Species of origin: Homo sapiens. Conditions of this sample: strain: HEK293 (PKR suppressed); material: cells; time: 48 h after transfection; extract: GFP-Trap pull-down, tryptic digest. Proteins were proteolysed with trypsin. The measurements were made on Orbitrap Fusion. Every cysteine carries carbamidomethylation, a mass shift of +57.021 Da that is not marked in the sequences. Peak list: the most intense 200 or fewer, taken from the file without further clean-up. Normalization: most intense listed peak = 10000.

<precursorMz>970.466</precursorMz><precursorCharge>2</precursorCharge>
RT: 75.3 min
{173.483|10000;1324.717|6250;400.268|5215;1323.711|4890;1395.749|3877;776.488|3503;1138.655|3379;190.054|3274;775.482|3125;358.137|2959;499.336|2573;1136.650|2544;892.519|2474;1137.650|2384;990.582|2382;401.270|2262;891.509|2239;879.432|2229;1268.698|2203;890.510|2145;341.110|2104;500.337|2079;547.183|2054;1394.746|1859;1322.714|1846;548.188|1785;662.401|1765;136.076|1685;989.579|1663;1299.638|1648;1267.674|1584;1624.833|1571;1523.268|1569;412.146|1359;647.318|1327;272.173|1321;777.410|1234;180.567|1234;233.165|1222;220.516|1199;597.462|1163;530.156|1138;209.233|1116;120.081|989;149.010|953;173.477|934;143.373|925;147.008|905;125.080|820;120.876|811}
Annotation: 400.27 y3, 499.34 y4, 662.40 y5, 775.48 y6, 890.51 y7, 989.58 y8, 1136.65 y9, 1322.71 y11, 190.05 b1, 547.18 b4, 530.16 b4-NH3, 358.14 int QND, 120.08 immonium F, 136.08 immonium Y, 401.27 y3 isotope, 891.51 y7 isotope, 892.52 y7 2nd isotope, 1137.65 y9 isotope
Peptide call: (+42.01)-M(+15.99)QNDAGEFVDLYVPRK
Estimated probability: 0.99
PTMs: acetylation on the N-terminus and oxidation on M1 | Theoretical neutral mass: 1938.9146 Da | Cleavages seen: 10 of 15 | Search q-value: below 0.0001 | From protein: Small ribosomal subunit protein eS21 (RPS21, P63220) | Precursor neutral mass: 1938.917 Da | Order taken from the database: Q2-D4, G6-E7, P14-K16